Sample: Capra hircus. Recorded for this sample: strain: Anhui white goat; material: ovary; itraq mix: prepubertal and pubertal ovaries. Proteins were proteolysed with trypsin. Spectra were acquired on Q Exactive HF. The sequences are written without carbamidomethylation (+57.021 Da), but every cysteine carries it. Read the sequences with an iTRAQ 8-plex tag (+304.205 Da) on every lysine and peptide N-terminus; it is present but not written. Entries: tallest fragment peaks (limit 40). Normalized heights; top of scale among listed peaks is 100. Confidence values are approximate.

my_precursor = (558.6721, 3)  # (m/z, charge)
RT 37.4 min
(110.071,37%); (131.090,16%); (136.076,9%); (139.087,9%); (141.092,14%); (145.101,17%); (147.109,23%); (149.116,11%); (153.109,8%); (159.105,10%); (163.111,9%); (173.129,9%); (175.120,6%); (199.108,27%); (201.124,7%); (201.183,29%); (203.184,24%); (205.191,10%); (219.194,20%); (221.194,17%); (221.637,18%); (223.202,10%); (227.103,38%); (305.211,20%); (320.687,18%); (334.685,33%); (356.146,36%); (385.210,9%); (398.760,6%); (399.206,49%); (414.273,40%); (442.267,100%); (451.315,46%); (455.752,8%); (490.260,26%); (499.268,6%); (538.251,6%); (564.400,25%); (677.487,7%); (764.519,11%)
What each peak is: 451.315 (y_1), 564.400 (y_2), 677.487 (y_3), 764.519 (y_4), 442.267 (b_1), 221.637 (b_1^2), 334.685 (b_3^2), 399.206 (b_4^2), 455.752 (b_5^2), 499.268 (b_6^2), 490.260 (b_6-18^2), 414.273 (a_1), 173.129 (internal LS-28), 199.108 (internal PE-28), 201.124 (internal LS), 227.103 (internal PE), 356.146 (internal PEE), 110.071 (imm H), 305.211 (tag ion)
Candidate sequences:
  HPEELSLLK	0.99
Calculated mass: 1672.9973 Da; Matched intensity: 66%; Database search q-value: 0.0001; Precursor neutral mass: 1672.994 Da; Stretches of unproven order: P2-E3